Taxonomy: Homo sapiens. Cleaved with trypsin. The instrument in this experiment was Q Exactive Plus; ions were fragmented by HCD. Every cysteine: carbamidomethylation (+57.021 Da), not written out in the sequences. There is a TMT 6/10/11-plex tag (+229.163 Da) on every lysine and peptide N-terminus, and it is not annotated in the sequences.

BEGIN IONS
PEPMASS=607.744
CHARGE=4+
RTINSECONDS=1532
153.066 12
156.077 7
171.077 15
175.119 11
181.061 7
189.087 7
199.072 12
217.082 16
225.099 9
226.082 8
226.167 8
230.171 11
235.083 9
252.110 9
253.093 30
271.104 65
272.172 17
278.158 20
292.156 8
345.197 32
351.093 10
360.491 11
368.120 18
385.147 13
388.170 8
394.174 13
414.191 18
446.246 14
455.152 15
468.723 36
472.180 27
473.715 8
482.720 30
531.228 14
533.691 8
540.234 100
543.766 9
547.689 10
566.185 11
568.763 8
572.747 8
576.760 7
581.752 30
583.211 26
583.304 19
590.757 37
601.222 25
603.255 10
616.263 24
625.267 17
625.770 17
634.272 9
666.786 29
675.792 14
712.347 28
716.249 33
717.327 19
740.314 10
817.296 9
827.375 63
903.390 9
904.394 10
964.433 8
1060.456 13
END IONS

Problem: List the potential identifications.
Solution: DTHEDHDTSTENTDESNHD
Confidence in the match: confident, 99%

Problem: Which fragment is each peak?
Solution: [(271.104, "y2 +HD"), (385.147, "y3 +N"), (472.180, "y4 +S"), (601.222, "y5 +E"), (716.249, "y6 +D"), (817.296, "y7 +T"), (345.197, "b1 +D"), (446.246, "b2 +T"), (583.304, "b3 +H"), (292.156, "b3++"), (712.347, "b4 +E"), (827.375, "b5 +D"), (414.191, "b5++"), (964.433, "b6 +H"), (482.720, "b6++"), (540.234, "b7++ +D"), (360.491, "b7+++"), (590.757, "b8++ +T"), (394.174, "b8+++"), (634.272, "b9++ +S"), (253.093, "y2-H2O"), (368.120, "y3-NH3"), (455.152, "y4-NH3"), (583.211, "y5-H2O"), (473.715, "b6-H2O++"), (531.228, "b7-H2O++"), (581.752, "b8-H2O++"), (625.267, "b9-H2O++"), (675.792, "b10-H2O++"), (740.314, "b11-H2O++"), (171.077, "int. TS-H2O"), (189.087, "int. TS"), (199.072, "int. DT-H2O"), (217.082, "int. DT"), (252.110, "int. NH"), (230.171, "intact tag"), (625.770, "b9-H2O++ isotope")]

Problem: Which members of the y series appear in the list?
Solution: y2, y3, y4, y5, y6 and y7.

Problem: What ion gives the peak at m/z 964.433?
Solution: The annotation at m/z 964.433 is b6, which stands for the first 6 residues (DTHEDH), charge 1+.

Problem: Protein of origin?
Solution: Ran-specific GTPase-activating protein (RANBP1, P43487), residues 6 to 24.

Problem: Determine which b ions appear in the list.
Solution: b1, b2, b3, b4, b5, b6, b7, b8 and b9.